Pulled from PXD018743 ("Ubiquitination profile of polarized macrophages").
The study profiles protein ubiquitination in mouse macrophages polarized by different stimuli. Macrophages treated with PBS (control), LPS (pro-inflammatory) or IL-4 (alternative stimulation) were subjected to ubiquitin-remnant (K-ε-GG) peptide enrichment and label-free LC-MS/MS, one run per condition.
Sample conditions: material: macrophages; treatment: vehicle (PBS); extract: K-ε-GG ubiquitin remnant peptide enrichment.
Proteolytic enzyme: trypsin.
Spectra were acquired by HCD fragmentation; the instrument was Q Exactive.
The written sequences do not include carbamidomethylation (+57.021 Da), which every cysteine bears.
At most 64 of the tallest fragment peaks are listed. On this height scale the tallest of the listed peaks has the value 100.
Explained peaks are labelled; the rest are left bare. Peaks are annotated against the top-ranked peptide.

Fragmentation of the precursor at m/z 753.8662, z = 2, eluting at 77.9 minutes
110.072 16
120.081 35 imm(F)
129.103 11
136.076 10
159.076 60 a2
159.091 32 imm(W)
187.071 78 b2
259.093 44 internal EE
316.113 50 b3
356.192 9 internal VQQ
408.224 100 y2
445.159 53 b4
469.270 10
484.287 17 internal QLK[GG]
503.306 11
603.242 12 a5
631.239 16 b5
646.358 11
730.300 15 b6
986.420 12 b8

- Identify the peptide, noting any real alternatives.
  {"DAEEWVQQLK[GG]F": 0.99}